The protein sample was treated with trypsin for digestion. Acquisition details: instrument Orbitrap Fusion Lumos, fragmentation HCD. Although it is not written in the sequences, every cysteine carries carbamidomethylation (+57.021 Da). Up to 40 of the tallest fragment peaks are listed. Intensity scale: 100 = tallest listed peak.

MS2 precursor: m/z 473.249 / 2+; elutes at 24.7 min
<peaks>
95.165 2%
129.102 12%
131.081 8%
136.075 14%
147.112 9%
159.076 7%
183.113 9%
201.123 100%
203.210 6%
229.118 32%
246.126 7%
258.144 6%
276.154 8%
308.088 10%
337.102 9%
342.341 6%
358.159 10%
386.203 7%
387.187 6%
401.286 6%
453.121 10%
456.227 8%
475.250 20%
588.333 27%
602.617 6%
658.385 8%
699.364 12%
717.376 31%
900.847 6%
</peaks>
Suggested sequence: DLELAQEK - confident
Modified residues: none | Chemical formula: C40H68N10O16 | Monoisotopic mass: 944.4815 Da | Explained intensity: 70% | Cleavages seen: 5 of 7 | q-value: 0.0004 | Observed mass: 944.483 Da
Identified fragments:
<peaks>
95.165 2% ?
129.102 12% y1-H2O
131.081 8% ?
136.075 14% ?
147.112 9% y1
159.076 7% ?
183.113 9% ?
201.123 100% a2
203.210 6% ?
229.118 32% b2
246.126 7% ?
258.144 6% y2-H2O
276.154 8% y2
308.088 10% ?
337.102 9% ?
342.341 6% ?
358.159 10% b3
386.203 7% y3-H2O
387.187 6% y3-NH3
401.286 6% ?
453.121 10% ?
456.227 8% ?
475.250 20% y4
588.333 27% y5
602.617 6% ?
658.385 8% ?
699.364 12% y6-H2O
717.376 31% y6
900.847 6% ?
</peaks>